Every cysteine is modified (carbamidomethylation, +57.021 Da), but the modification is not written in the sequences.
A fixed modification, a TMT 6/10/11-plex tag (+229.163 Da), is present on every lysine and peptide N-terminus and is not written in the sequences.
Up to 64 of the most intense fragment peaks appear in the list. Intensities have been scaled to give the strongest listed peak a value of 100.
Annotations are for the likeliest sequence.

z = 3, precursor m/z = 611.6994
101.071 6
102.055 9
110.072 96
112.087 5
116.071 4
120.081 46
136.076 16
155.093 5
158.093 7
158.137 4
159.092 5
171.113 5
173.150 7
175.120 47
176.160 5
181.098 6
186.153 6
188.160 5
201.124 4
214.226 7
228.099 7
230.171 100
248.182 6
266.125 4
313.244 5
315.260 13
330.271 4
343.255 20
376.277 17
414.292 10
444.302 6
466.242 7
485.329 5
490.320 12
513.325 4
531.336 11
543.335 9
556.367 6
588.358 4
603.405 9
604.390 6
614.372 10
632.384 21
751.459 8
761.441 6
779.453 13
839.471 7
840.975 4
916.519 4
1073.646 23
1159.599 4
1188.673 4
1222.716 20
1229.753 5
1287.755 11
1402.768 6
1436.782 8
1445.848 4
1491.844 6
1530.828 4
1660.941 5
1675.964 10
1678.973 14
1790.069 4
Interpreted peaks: tag ion at 230.171; y1 at 175.120; b1 at 343.255; a1 at 315.260; b2 at 414.292; b3 at 543.335; immonium E at 102.055; y1-NH3 at 158.093; y10-NH3 at 1402.768; immonium R-NH3 at 112.087; b7 at 1229.753
Peptide call: IAELESKTNTLR, 90%
PTMs: only the fixed ones
Formula: C74[13C]8H143N19[15N]2O25
Share of listed intensity explained: 30%
Bonds covered: 5 of 11
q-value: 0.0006
Source protein: Centrosomal protein of 55 kDa (CEP55, Q53EZ4)
Organism: Homo sapiens

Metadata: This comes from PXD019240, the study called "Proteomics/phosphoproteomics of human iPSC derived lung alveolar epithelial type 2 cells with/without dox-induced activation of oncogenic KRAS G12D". Biological source: Homo sapiens. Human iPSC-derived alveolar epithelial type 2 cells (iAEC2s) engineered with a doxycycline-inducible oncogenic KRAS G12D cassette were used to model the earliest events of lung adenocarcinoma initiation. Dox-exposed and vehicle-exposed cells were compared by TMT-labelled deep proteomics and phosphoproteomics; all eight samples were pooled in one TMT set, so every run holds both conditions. The sample: strain: iPSC line with NKX2-1 GFP and SFTPC tdTomato reporters; material: iPSC-derived alveolar epithelial type 2 cells; genotype: doxycycline-inducible KRAS G12D in AAVS1; extract: whole proteome; tmt mix: doxycycline vs vehicle. Enzyme used for proteolysis: trypsin. Source instrument: Q Exactive HF-X. The peak lists were processed by MaxQuant, which moves fragments of known charge to their 1+ m/z.